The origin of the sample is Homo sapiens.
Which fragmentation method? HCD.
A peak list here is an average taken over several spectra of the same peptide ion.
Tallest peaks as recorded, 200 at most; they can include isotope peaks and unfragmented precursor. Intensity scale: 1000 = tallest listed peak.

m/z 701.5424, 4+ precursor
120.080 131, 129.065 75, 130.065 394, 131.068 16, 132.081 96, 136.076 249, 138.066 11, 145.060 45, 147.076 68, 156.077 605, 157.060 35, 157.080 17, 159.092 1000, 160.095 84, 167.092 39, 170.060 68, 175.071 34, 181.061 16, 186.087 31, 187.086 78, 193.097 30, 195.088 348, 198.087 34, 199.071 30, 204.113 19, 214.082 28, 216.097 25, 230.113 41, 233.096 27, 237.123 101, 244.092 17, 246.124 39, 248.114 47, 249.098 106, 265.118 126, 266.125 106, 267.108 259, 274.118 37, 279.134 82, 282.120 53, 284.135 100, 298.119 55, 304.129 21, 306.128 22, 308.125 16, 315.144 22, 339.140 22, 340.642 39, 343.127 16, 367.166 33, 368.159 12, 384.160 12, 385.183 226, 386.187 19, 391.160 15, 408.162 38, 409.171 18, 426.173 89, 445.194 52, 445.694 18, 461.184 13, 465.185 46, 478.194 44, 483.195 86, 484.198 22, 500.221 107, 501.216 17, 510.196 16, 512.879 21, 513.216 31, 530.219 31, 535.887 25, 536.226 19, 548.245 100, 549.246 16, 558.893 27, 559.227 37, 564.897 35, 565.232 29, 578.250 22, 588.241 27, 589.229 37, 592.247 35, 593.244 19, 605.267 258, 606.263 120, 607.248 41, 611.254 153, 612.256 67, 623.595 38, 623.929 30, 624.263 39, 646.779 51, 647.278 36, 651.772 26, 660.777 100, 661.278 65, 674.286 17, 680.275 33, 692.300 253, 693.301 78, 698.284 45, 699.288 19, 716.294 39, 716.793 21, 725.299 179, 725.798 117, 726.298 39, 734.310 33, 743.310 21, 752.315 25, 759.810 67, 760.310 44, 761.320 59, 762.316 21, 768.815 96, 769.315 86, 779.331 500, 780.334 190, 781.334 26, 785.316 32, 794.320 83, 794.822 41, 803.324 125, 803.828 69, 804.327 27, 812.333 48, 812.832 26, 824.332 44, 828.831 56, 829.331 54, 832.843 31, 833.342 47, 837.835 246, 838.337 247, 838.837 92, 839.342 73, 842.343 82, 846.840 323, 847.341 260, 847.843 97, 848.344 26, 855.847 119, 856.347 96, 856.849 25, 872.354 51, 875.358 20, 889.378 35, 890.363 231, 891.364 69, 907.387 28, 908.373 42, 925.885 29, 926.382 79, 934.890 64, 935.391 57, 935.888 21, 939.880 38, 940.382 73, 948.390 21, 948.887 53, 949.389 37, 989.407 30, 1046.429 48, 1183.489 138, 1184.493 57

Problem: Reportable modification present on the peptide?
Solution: The answer is no.

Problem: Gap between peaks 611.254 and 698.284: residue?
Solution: Gap: 87.030 | Match: serine (S) | Residue mass: 87.032

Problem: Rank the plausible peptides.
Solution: HGSGSGQSSGFGHHESSSWQSSGYTQH
Match confidence: near certain
Also possible: none close

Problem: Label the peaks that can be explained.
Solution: 156.077 y_1 +H, 284.135 y_2 +Q, 385.183 y_3 +T, 193.097 y_3^2+, 548.245 y_4 +Y, 605.267 y_5 +G, 692.300 y_6 +S, 779.331 y_7 +S, 907.387 y_8 +Q, 195.088 b_2 +HG, 282.120 b_3 +S, 339.140 b_4 +G, 426.173 b_5 +S, 483.195 b_6 +G, 611.254 b_7 +Q, 306.128 b_7^2+, 698.284 b_8 +S, 785.316 b_9 +S, 842.343 b_10 +G, 989.407 b_11 +F, 1046.429 b_12 +G, 1183.489 b_13 +H, 592.247 b_13^2+, 660.777 b_14^2+ +H, 725.299 b_15^2+ +E, 768.815 b_16^2+ +S, 512.879 b_16^3+, 812.333 b_17^2+ +S, 855.847 b_18^2+ +S, 948.887 b_19^2+ +W, 138.066 y_1-H2O, 266.125 y_2-H2O, 267.108 y_2-NH3, 368.159 y_3-NH3, 588.241 y_5-NH3, 674.286 y_6-H2O, 761.320 y_7-H2O, 890.363 y_8-NH3, 445.194 y_8-H2O^2+, 408.162 b_5-H2O, 465.185 b_6-H2O, 233.096 b_6-H2O^2+, 680.275 b_8-H2O, 340.642 b_8-H2O^2+, 384.160 b_9-H2O^2+, 824.332 b_10-H2O, 651.772 b_14-H2O^2+, 716.294 b_15-H2O^2+, 759.810 b_16-H2O^2+, 803.324 b_17-H2O^2+, 846.840 b_18-H2O^2+, 939.880 b_19-H2O^2+, 167.092 a_2, 145.060 int GS, 147.076 int SS-CO, 157.060 int SS-H2O, 175.071 int SS, 186.087 int GQ, 198.087 int QS-H2O, 216.097 int QS, 230.113 int TQ, 237.123 int YT-CO, 246.124 int SW-CO, 265.118 int YT, 274.118 int SW, 308.125 int SGY, 315.144 int WQ, 409.171 int SGYT, 461.184 int GHHE, 120.080 immonium F, 136.076 immonium Y, 159.092 immonium W, 157.080 y_1 M+1, 160.095 immonium W M+1, 386.187 y_3 M+1, 445.694 y_8-H2O^2+ M+1, 484.198 b_6 M+1, 513.216 b_16^3+ M+1, 549.246 y_4 M+1, 606.263 y_5 M+1, 612.256 b_7 M+1, 661.278 b_14^2+ M+1, 693.301 y_6 M+1, 699.288 b_8 M+1, 716.793 b_15-H2O^2+ M+1, 725.798 b_15^2+ M+1, 726.298 b_15^2+ M+2, 760.310 b_16-H2O^2+ M+1, 762.316 y_7-H2O M+1, 769.315 b_16^2+ M+1, 780.334 y_7 M+1, 781.334 y_7 M+2, 803.828 b_17-H2O^2+ M+1, 804.327 b_17-H2O^2+ M+2, 812.832 b_17^2+ M+1, 847.341 b_18-H2O^2+ M+1, 847.843 b_18-H2O^2+ M+2, 848.344 b_18-H2O^2+ M+3, 856.347 b_18^2+ M+1, 856.849 b_18^2+ M+2, 891.364 y_8-NH3 M+1, 940.382 b_19-H2O^2+ M+1, 949.389 b_19^2+ M+1, 1184.493 b_13 M+1

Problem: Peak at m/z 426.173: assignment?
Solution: Peak m/z 426.173 -> b_5: the first 5 residues (HGSGS), charge 1+.